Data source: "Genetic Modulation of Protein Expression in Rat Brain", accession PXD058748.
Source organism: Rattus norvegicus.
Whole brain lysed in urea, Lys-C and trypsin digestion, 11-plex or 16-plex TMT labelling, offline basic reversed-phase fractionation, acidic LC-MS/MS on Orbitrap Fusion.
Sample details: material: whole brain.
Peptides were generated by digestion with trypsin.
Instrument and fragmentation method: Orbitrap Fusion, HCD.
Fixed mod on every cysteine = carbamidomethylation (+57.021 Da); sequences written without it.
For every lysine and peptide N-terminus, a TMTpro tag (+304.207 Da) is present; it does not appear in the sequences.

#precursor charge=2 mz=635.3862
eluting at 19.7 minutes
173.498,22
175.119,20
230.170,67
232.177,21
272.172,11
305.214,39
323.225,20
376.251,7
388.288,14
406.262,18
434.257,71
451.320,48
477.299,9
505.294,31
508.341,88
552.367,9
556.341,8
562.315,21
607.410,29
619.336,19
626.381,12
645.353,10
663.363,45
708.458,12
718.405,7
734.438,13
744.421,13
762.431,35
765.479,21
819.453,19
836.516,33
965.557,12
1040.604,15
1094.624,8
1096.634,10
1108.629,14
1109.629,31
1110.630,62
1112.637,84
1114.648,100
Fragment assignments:
y1 +K 451.32
y2 +G 508.34
y3 +V 607.41
y4 +T 708.46
y5 +G 765.48
y6 +A 836.52
b1 +E 434.26
b2 +A 505.29
b3 +G 562.32
b4 +T 663.36
b5 +V 762.43
b6 +G 819.45
b4-H2O 645.35
b5-H2O 744.42
a1 406.26
a2 477.30
a5 734.44
precursor-H2O^2 626.38
intact tag 305.21
Hits: {"EAGTVGK": "confident"}
PTMs: only the fixed ones | Mass error: -0.6 ppm | Intensity explained: 50% | Cleavages seen: 6 of 6 | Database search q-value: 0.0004 | Protein: protein-ribulosamine 3-kinase (Fn3krp, F7F739) | Position in protein: 650-656 | Species: Rattus norvegicus